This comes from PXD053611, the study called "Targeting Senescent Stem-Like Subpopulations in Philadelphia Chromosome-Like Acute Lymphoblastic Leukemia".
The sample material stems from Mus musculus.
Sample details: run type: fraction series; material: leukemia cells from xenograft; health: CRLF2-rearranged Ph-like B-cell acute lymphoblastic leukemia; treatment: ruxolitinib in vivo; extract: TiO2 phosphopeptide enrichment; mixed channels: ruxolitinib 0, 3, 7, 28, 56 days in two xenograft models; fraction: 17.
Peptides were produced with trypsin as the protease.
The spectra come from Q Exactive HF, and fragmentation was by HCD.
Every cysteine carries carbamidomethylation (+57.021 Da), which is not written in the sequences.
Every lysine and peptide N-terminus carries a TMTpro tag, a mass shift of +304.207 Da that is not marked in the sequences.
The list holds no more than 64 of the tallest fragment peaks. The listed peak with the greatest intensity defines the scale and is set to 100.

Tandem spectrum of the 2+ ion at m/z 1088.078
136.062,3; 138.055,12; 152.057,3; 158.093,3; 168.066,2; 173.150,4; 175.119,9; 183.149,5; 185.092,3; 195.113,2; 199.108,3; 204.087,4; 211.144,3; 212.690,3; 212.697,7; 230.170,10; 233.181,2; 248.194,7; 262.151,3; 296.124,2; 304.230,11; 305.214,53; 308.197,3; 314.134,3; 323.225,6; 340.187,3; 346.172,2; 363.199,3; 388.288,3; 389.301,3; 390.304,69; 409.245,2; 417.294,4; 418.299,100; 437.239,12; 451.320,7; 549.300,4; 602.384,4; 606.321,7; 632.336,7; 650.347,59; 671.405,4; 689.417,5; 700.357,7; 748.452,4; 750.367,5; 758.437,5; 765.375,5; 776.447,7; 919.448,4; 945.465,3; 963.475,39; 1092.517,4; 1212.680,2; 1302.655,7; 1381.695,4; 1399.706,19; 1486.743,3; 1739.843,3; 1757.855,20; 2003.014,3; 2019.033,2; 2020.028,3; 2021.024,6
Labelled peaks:
m/z 175.119: y1+
m/z 262.151: y2+
m/z 363.199: y3+
m/z 549.300: y5+
m/z 650.347: y6+
m/z 765.375: y7+
m/z 963.475: y9+
m/z 1092.517: y10+
m/z 1302.655: y12+
m/z 1399.706: y13+
m/z 700.357: y13++
m/z 1486.743: y14+
m/z 1757.855: y17+
m/z 418.299: b1+
m/z 602.384: b3+
m/z 689.417: b4+
m/z 776.447: b5+
m/z 1212.680: b9+
m/z 158.093: y1-NH3+
m/z 346.172: y3-NH3+
m/z 632.336: y6-H2O+
m/z 945.465: y9-H2O+
m/z 1381.695: y13-H2O+
m/z 1739.843: y17-H2O+
m/z 671.405: b4-H2O+
m/z 758.437: b5-H2O+
m/z 390.304: a1+
m/z 748.452: a5+
m/z 183.149: int. PL-CO
m/z 185.092: int. PS
m/z 195.113: int. PP
m/z 199.108: int. PT
m/z 211.144: int. PL
m/z 296.124: int. PTD-H2O
m/z 308.197: int. PPL
m/z 314.134: int. PTD
m/z 340.187: int. PLE
m/z 437.239: int. PPLE
m/z 305.214: tag ion
Peptide: LPSSSPPLEPTDTSVTSR, probability 0.99
Bond coverage: 13 of 17
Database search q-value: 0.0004
Protein match: Proliferation marker protein Ki-67 (Mki67, E9PVX6)
Residues: 2421-2438
Taxon: Mus musculus
Observed mass: 2174.141 Da
Order not shown by the fragments: P2-S3, P7-L8, P10-T11, S14-V15